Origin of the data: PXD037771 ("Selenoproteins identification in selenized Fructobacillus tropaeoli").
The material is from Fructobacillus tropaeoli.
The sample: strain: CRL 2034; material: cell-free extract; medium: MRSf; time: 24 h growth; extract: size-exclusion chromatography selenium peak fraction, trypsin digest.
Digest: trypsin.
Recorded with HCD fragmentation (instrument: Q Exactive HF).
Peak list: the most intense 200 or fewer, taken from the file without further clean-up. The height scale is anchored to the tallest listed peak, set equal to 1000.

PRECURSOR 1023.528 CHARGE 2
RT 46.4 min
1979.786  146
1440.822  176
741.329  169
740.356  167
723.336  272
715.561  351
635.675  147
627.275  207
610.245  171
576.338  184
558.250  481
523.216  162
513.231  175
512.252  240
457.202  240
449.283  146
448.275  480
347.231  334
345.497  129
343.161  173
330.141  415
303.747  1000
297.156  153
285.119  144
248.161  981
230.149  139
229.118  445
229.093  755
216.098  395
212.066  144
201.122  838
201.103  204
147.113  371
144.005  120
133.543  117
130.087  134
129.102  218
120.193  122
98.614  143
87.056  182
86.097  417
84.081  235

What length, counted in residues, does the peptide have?
Number of residues: 19.

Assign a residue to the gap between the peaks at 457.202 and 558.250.
Gap 101.048: threonine (T), residue mass 101.048.

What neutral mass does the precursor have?
The neutral mass is 2045.041 Da, from (m/z − 1.00728) × 2.

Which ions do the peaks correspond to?
147.113 is y1 +K, 248.161 is y2 +T, 347.231 is y3 +V, 448.275 is y4 +T, 576.338 is y5 +Q, 229.118 is b2 +DI, 343.161 is b3 +N, 457.202 is b4 +N, 558.250 is b5 +T, 129.102 is y1-H2O, 130.087 is y1-NH3, 230.149 is y2-H2O, 627.275 is b6-H2O, 740.356 is b7-H2O, 741.329 is b7-NH3, 201.122 is a2, 216.098 is internal NT, 229.093 is internal NN, 330.141 is internal NNT, 84.081 is imm. K-NH3, 86.097 is imm. L/I, 87.056 is imm. N, 449.283 is y4 M+1

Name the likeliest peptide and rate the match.
DINNTSLIAQGQSQQTVTK
Probability: 0.99